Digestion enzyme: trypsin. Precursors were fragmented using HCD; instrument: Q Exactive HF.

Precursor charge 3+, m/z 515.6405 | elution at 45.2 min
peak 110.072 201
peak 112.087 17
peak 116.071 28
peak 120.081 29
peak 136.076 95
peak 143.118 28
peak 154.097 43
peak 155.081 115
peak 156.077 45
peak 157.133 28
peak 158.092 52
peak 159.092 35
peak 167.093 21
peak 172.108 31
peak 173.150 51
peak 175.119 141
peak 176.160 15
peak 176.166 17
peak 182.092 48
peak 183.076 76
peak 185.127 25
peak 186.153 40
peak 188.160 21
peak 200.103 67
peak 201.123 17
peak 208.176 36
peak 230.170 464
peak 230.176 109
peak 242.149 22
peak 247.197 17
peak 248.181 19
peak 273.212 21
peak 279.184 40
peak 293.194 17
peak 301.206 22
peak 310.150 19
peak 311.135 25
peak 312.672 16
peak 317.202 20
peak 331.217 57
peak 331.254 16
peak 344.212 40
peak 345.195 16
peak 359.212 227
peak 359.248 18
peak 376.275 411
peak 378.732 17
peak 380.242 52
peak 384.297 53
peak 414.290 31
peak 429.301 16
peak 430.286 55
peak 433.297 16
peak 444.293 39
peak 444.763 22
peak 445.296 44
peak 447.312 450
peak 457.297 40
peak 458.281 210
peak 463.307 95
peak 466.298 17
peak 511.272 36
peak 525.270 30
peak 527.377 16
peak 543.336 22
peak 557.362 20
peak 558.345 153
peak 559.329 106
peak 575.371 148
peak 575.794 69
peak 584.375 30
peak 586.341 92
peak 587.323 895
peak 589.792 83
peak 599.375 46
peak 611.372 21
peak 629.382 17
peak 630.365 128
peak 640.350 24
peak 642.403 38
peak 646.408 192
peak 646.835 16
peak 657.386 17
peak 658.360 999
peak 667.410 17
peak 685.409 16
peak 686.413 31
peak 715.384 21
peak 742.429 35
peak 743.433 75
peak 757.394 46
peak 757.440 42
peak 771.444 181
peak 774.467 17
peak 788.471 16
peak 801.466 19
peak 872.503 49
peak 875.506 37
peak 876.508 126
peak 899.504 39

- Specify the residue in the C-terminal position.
  K = lysine.

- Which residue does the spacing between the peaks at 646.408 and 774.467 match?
  With a residue mass of 128.059, glutamine (Q) matches the gap of 128.059.

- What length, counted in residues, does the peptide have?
  10 residues in total.

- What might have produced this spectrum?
  [TMT6plex]-EVEAIQAQAK[TMT6plex]
Confidence: very strong

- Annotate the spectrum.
  157.133,int AI-CO
172.108,int QA-CO
185.127,int AI
200.103,int QA
230.170,intact tag
242.149,int IQ
331.217,a1
359.212,b1
359.248,y1-NH3
376.275,y1
429.301,y2-H2O
430.286,a2
447.312,y2
458.281,b2
557.362,y3-H2O
558.345,y3-NH3
559.329,a3
575.371,y3
587.323,b3
629.382,y4-NH3
630.365,a4
640.350,b4-H2O
646.408,y4
658.360,b4
757.440,y5-NH3
771.444,b5
774.467,y5
899.504,b6

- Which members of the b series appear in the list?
  b1, b2, b3, b4, b5 and b6.

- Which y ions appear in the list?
  y1, y2, y3, y4 and y5.